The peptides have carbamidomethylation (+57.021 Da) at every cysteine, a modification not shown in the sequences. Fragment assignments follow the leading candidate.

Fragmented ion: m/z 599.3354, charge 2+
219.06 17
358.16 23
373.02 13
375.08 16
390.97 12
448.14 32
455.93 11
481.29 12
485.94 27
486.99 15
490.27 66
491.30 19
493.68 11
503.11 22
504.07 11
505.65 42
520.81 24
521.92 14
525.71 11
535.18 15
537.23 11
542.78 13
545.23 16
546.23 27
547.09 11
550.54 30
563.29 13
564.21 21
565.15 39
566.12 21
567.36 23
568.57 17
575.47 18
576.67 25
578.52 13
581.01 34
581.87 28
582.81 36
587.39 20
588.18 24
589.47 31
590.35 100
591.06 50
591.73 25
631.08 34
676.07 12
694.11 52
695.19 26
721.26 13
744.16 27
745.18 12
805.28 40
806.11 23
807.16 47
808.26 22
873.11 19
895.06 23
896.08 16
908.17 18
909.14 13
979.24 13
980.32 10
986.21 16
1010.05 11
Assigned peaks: 565.15 = y5, 694.11 = y6, 807.16 = y7, 908.17 = y8, 979.24 = y9, 490.27 = y9²⁺, 525.71 = y10²⁺, 219.06 = b2, 390.97 = b4, 373.02 = b4-H2O, 590.35 = p-H2O²⁺, 591.06 = p-NH3²⁺, 695.19 = y6+i, 808.26 = y7+i, 909.14 = y8+i, 980.32 = y9+i
Candidate: FAATIEPAHLK (confidence 99%)
PTMs: none
Formula: C56H88N14O15
Precursor mass error: +0.7 ppm
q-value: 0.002

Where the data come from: The peptides come from proteins digested with trypsin. MS/MS fragmentation: CID. Low-resolution MS/MS; allow 0.5 m/z on fragment masses.